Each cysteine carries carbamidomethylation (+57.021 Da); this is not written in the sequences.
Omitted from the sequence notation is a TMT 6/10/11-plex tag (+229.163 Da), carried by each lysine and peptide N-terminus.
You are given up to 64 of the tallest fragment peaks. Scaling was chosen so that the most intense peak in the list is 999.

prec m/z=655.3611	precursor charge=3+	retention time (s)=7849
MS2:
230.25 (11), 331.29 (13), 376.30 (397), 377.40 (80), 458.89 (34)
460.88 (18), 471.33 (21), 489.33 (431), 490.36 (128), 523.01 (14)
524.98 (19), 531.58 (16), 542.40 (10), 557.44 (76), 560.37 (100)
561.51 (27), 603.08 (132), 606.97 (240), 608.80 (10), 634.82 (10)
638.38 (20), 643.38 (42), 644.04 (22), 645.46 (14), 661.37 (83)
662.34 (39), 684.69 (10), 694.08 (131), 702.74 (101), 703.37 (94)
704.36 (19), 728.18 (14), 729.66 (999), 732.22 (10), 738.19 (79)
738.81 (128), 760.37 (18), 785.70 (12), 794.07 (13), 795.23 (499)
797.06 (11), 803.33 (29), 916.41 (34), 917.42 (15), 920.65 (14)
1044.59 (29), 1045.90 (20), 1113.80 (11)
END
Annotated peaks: 376.30 y1, 377.40 y1 isotope, 458.89 b6²⁺, 471.33 y2-H2O, 489.33 y2, 490.36 y2 isotope, 560.37 y3, 561.51 y3 isotope, 603.08 b8²⁺, 661.37 y4, 662.34 y4 isotope, 694.08 b10-H2O²⁺, 702.74 b10²⁺, 729.66 b11-H2O²⁺, 738.81 b11²⁺, 795.23 b12²⁺, 803.33 b5, 916.41 b6, 917.42 b6 isotope, 1044.59 b7
Peptide call: NWDSALQCVTALK
How sure: high, 99%
Calculated monoisotopic mass: 1963.0603 Da; Precursor error: +0.6 ppm; Explained intensity: 80%; Bonds covered: 8 of 12; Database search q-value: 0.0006; Protein: Eukaryotic translation initiation factor 3 subunit E (PAPYR_4895, A0ABQ8UM88); Protein positions: 211-223; Measured neutral mass: 1963.061 Da

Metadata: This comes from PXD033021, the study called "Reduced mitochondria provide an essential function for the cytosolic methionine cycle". Species: Paratrimastix pyriformis. Conditions of this sample: material: cells; tmt channels: differential centrifugation subcellular fractions (LOPIT). Proteins were proteolysed with trypsin. Spectra were recorded on Orbitrap Fusion using CID fragmentation. Fragment m/z values are accurate only to about 0.5.